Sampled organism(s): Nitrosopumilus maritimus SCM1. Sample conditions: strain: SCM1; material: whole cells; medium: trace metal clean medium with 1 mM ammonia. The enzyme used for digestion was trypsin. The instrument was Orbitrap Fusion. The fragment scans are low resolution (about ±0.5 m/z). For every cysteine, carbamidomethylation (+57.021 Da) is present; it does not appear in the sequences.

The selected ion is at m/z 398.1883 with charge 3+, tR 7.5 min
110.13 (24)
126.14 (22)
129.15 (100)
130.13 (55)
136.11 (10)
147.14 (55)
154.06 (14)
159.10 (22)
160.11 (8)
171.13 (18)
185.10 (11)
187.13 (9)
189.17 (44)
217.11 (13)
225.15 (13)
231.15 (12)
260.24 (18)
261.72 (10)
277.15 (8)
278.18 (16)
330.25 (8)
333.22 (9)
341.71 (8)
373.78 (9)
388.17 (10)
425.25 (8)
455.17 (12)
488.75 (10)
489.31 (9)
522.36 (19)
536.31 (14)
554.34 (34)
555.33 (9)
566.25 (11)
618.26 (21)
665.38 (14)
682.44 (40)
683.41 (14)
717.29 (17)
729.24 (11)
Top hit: SEDDSHYVIK [0.99]
Modified residues: none; Chemical formula: C51H77N13O20; Mass error: +1.9 ppm; Share of listed intensity explained: 42%; Protein: 6-pyruvoyl tetrahydropterin synthase (Nmar_1469, A9A4R1)
Peak annotations:
- 129.15: y1-H2O+
- 147.14: y1+
- 189.17: a2+
- 110.13: Imm-H
- 522.36: y4+
- 260.24: y2+
- 217.11: b2+
- 261.72: y4++
- 488.75: y8++
- 136.11: Imm-Y
- 373.78: y6++
- 330.25: y5++